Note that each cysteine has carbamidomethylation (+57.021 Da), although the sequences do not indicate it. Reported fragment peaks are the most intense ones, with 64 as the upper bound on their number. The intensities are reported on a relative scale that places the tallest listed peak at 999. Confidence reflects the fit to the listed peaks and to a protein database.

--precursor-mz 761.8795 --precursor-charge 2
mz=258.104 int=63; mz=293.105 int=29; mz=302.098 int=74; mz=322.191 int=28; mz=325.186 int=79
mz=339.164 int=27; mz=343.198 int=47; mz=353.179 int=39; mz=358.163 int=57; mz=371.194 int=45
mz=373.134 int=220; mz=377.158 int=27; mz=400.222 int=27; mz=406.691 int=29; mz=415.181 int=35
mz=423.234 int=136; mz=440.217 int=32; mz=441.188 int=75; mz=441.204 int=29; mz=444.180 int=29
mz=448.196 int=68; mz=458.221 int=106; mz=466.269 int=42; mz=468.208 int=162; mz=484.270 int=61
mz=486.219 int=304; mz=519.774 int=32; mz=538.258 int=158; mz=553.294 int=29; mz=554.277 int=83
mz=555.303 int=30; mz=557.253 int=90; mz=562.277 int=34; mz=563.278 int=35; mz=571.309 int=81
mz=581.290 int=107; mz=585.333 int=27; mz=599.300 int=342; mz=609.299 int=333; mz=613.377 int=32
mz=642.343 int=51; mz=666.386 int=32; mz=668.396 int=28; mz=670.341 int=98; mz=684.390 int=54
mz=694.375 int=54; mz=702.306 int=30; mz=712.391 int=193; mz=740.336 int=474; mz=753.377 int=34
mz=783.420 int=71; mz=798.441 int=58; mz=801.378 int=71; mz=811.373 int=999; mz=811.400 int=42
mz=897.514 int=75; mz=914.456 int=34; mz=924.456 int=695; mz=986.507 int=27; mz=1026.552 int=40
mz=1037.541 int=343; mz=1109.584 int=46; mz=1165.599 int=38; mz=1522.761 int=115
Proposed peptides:
1. LDEGALLAMADTFR: 50%
2. IDEGALLAMADTFR: 50%
Leucine and isoleucine cannot be told apart here.
Measured neutral mass: 1521.744 Da
Annotated peaks (first sequence): {"302.098": "internal DEG", "322.191": "y2+", "358.163": "b3+", "371.194": "internal EGAL", "373.134": "internal DEGA", "415.181": "b4+", "423.234": "y3+", "458.221": "a5+", "468.208": "b5-H2O+", "486.219": "b5+", "538.258": "y4+", "571.309": "a6+", "581.290": "b6-H2O+", "599.300": "b6+", "609.299": "y5+", "684.390": "a7+", "694.375": "b7-H2O+", "712.391": "b7+", "740.336": "y6+", "753.377": "precursor-NH3++", "783.420": "b8+", "811.373": "y7+", "914.456": "b9+", "924.456": "y8+", "1037.541": "y9+", "1165.599": "y11+", "1522.761": "precursor+"}

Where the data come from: Sampled organism(s): Caulobacter vibrioides NA1000. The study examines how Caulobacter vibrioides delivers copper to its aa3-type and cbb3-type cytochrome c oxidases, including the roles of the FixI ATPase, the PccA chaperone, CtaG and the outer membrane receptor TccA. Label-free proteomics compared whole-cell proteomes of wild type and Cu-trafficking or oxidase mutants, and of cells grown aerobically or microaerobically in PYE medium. Conditions of this sample: strain: NA1000; material: whole cells. The peptides come from proteins digested with trypsin. MS used: timsTOF Pro.